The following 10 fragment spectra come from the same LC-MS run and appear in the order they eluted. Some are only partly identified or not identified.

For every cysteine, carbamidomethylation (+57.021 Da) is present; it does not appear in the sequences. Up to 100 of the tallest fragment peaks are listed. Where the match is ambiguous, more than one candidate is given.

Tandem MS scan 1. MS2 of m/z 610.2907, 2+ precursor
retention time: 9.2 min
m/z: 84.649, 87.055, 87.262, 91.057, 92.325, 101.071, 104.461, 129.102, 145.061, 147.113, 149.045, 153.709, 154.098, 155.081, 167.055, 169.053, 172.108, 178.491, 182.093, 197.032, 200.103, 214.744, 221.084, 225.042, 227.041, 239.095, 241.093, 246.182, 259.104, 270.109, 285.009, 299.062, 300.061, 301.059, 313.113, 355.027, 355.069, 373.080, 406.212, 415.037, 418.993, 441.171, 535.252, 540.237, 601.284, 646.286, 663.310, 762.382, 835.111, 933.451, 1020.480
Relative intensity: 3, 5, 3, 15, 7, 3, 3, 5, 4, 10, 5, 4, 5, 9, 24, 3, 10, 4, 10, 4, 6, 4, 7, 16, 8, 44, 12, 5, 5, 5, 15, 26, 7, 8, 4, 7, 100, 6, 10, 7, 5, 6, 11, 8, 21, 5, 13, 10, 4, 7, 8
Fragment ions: 147.113: y1, 246.182: y2, 406.212: y3, 535.252: y4, 663.310: y5, 762.382: y6, 933.451: y8, 1020.480: y9, 200.103: b2, 129.102: y1-H2O, 646.286: y5-NH3, 182.093: b2-H2O, 270.109: b3-NH3, 441.171: b5-NH3, 540.237: b6-NH3, 101.071: a1, 172.108: a2, 601.284: prec-H2O++, 241.093: internal-SGN-H2O, 259.104: internal-SGN, 87.055: N immonium
Rank 1: QASGNVQECVK
Estimated probability: 99%
Alternatives: none close

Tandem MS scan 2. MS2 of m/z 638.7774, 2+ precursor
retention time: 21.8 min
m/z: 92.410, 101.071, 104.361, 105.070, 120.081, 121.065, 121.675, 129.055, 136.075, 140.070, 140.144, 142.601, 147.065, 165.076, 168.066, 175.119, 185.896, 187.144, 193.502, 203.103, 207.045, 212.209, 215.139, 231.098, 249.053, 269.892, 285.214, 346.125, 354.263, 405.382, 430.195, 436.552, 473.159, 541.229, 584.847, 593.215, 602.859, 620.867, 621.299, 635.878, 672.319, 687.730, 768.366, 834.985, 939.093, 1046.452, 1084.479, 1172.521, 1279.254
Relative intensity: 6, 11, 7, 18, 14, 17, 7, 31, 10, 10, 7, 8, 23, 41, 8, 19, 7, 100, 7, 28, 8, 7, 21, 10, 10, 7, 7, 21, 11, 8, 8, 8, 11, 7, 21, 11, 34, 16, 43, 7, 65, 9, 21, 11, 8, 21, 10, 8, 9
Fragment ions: 175.119: y1, 621.299: y5, 768.366: y6, 1046.452: y8, 231.098: b2, 346.125: b3, 203.103: a2, 120.081: F immonium, 136.075: Y immonium
Rank 1: TEDYFPYADR
Estimated probability: 99%
Alternatives: none close

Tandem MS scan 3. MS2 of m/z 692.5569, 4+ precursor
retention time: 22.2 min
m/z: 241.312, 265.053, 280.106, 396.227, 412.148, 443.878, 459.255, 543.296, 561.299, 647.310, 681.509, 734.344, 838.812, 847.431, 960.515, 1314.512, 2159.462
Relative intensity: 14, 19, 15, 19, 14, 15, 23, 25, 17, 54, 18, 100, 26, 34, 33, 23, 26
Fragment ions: 647.310: y6, 734.344: y7, 847.431: y8, 960.515: y9, 838.812: b14-H2O++
Rank 1: M[Oxidation]HFHDCFVQGCDGSILISGANTER
Estimated probability: 60%
Alternatives: none close

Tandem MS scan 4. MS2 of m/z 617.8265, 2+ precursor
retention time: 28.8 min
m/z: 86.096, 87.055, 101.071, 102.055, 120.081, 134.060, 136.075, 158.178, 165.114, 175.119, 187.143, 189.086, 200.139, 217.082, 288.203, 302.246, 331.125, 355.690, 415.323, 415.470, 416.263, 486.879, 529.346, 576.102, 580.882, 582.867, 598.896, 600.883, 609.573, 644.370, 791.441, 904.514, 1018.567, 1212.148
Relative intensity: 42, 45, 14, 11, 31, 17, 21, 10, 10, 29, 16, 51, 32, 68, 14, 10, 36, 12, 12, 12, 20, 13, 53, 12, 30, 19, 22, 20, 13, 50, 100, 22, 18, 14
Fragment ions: 175.119: y1, 288.203: y2, 416.263: y3, 529.346: y4, 644.370: y5, 791.441: y6, 904.514: y7, 1018.567: y8, 217.082: b2, 331.125: b3, 189.086: a2, 86.096: L/I immonium, 87.055: N immonium, 101.071: Q immonium, 102.055: E immonium, 120.081: F immonium
Rank 1: SENLFDLQLR
Estimated probability: 99%
Alternatives: none close

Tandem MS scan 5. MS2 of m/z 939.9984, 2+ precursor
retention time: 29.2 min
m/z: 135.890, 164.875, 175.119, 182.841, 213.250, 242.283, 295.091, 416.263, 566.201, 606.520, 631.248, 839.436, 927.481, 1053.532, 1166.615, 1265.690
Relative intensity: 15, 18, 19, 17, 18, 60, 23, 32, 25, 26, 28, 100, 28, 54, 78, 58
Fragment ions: 175.119: y1, 416.263: y3, 839.436: y7, 1053.532: y9, 1166.615: y10, 1265.690: y11
Rank 1: GSNIELVLDVPNPDLQR
Estimated probability: 90%
Alternatives: none close

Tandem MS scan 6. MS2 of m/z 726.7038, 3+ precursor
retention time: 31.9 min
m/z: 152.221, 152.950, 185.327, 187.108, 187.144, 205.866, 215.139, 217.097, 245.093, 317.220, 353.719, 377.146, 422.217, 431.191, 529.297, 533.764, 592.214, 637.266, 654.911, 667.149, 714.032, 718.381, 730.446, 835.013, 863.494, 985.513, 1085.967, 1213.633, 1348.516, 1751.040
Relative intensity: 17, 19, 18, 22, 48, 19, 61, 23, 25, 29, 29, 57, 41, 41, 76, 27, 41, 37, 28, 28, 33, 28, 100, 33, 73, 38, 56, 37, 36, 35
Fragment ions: 317.220: y3, 529.297: y5, 985.513: y9, 1213.633: y11, 377.146: b3, 245.093: b2-NH3
Rank 1: FNDVDFVKLDVDELPDVAK
Estimated probability: 90%
Alternatives: none close

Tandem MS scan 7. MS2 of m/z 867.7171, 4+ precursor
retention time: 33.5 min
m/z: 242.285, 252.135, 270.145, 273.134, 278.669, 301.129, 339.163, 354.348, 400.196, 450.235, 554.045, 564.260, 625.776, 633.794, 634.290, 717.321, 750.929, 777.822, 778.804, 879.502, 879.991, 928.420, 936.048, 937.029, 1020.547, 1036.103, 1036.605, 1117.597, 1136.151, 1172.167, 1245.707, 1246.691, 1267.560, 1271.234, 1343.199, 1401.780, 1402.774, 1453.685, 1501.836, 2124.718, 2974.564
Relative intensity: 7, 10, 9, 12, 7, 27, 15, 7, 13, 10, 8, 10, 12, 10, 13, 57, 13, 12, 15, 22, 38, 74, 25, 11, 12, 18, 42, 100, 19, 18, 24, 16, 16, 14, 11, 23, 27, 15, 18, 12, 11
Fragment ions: 1020.547: y10, 1117.597: y11, 1245.707: y12, 1401.780: y14, 750.929: y15++, 879.502: y18++, 936.048: y19++, 1036.103: y21++, 1136.151: y23++, 301.129: b2, 400.196: b3, 717.321: b6, 928.420: b8, 1267.560: b12-NH3, 633.794: b12-H2O++, 634.290: b12-NH3++, 273.134: a2, 252.135: internal-PTA-H2O, 270.145: internal-PTA, 1036.605: y21++ 13C, 1402.774: y14 13C
Rank 1: HYVTTDPNPTASISILGTVVGVKPSPVVAAFSSR
Estimated probability: 90%
Alternatives: none close

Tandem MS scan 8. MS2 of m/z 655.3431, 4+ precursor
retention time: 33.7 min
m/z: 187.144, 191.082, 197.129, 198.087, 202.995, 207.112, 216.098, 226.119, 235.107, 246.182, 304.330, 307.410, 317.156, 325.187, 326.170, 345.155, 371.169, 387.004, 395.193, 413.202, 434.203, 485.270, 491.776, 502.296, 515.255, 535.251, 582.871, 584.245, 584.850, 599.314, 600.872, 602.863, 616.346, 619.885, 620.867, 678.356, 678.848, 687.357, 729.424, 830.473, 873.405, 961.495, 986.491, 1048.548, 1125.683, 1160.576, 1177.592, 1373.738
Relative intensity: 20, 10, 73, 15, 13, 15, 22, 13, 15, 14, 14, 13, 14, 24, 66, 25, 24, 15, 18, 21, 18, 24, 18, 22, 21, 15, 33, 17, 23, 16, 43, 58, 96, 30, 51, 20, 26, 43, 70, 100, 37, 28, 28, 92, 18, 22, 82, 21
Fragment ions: 246.182: y2, 502.296: y4, 616.346: y5, 729.424: y6, 830.473: y7, 1048.548: y9, 1177.592: y10, 687.357: y12++, 216.098: b3, 434.203: b5, 485.270: y4-NH3, 599.314: y5-NH3, 1160.576: y10-NH3, 678.356: y12-H2O++, 678.848: y12-NH3++, 198.087: b3-H2O, 345.155: b4-H2O, 515.255: b6-H2O, 873.405: b10-H2O, 986.491: b11-H2O, 197.129: internal-PV, 207.112: internal-SF-CO, 226.119: internal-GAP, 235.107: internal-SF, 325.187: internal-GAPV, 326.170: internal-PVE, 371.169: internal-NQQ, 413.202: internal-PVES
Rank 1: GASFAVEGATLLGAPVESMTLNQQVK
Estimated probability: 90%
Alternatives: none close

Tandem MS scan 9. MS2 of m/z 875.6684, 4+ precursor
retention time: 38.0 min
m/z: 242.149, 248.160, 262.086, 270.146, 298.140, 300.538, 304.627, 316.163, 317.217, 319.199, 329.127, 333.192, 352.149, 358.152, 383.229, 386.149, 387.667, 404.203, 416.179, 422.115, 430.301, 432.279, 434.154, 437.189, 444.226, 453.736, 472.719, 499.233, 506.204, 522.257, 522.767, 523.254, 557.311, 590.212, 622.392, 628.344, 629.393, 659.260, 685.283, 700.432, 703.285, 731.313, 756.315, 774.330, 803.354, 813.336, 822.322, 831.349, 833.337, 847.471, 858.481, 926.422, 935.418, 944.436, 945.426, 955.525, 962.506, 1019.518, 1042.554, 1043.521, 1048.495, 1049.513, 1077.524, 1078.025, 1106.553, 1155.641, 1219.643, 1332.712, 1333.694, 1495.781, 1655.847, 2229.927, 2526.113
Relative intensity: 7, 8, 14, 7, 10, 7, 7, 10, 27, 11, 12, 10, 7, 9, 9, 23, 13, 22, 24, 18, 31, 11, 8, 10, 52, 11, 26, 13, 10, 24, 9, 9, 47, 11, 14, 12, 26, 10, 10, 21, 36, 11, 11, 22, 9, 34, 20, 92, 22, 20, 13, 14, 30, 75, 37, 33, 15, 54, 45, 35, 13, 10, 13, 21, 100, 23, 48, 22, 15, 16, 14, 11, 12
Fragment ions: 317.217: y3, 430.301: y4, 629.393: y6, 700.432: y7, 847.471: y8, 962.506: y9, 1019.518: y10, 1106.553: y11, 1219.643: y12, 1332.712: y13, 1495.781: y14, 1077.524: y19++, 262.086: b2, 422.115: b3, 590.212: b5, 703.285: b6, 774.330: b7, 831.349: b8, 944.436: b9, 1043.521: b10, 955.525: y10-CH4SO, 1042.554: y11-CH4SO, 1155.641: y12-CH4SO, 685.283: b6-H2O, 756.315: b7-H2O, 813.336: b8-H2O, 926.422: b9-H2O, 803.354: a8, 242.149: internal-QL, 329.127: internal-CPA, 386.149: internal-PQC, 434.154: internal-CLC, 437.189: internal-LCY, 499.233: internal-PQCL, 659.260: internal-PQCLC, 822.322: internal-PQCLCY, 1078.025: y19++ 13C
Rank 1: TCCPALAGLVESSPQCLCYLLSGDM[Oxidation]AAQLGIK
Estimated probability: 99%
Alternatives: none close

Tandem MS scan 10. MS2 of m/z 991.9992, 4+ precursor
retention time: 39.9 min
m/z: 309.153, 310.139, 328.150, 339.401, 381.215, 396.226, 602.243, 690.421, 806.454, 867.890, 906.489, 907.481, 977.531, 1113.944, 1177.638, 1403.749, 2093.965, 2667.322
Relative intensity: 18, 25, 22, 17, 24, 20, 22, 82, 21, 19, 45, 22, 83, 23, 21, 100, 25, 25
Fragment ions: 381.215: y3, 690.421: y6, 906.489: y8, 977.531: y9, 1177.638: y11, 1403.749: y13, 396.226: b4, 310.139: internal-PET-H2O, 328.150: internal-PET
Rank 1: GPIQLSWNFNYGPAGTAIGFDGLNAPETVATDPVISFK
Estimated probability: 60%
Alternatives: none close

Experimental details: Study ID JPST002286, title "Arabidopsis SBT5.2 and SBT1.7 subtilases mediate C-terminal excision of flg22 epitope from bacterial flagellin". Sample details: organism: Arabidopsis thaliana; strain: Columbia; material: native 2D gel piece of submerged culture medium; genotype: wild type; medium: B5 liquid medium with 1% sucrose; extract: in-gel Lys-C/trypsin digest. Digestion was done with trypsin. Acquisition: HCD on Q Exactive.